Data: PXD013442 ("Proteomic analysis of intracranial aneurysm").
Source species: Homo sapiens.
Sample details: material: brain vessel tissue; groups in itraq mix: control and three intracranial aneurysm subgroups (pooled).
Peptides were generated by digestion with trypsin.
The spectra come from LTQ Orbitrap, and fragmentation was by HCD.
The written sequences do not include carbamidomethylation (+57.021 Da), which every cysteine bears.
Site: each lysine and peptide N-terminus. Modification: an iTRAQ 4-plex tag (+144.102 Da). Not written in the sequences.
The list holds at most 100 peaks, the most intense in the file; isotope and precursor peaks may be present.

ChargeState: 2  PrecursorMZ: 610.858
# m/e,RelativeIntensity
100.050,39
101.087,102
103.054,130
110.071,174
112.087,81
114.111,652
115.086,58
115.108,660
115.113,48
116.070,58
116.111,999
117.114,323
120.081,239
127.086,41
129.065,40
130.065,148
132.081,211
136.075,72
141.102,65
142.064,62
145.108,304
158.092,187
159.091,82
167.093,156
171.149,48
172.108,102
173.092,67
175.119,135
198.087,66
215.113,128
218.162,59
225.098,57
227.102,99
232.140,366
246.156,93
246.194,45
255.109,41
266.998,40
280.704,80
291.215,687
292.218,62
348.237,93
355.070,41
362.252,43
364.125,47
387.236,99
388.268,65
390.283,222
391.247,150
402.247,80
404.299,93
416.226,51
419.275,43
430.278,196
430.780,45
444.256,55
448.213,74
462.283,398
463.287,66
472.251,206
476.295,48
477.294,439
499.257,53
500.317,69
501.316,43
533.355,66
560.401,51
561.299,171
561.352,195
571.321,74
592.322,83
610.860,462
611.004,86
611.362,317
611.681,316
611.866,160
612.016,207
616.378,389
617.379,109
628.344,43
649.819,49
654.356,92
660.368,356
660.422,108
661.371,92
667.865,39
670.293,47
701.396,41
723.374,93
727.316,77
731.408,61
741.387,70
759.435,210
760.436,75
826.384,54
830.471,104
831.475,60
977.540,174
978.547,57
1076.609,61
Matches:
1. VFAVVITDGR, 0.99
Modified residues: only the fixed ones; Monoisotopic mass: 1219.7047 Da; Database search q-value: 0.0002; Source protein: Collagen alpha-2(VI) chain (COL6A2, P12110); Protein positions: 725-734; Species: Homo sapiens; Neutral mass: 1219.701 Da
Peak labels: imm R-NH3 112.087, tag reporter 114.111, tag reporter 115.108, tag reporter 115.113, tag reporter 116.111, tag reporter 117.114, imm F 120.081, whole tag 145.108, y1-NH3 158.092, y1 175.119, y2-NH3 215.113, y2 232.140, b2 391.247, y4 448.213, b3 462.283, b3 M+1 463.287, a4 533.355, y5 561.299, b4 561.352, p(2+) 610.860, p(2+) M+1 611.362, p(2+) M+2 611.866, y6 660.368, b5 660.422, y6 M+1 661.371, y7 759.435, y7 M+1 760.436, y8 830.471, y8 M+1 831.475, y9 977.540, y9 M+1 978.547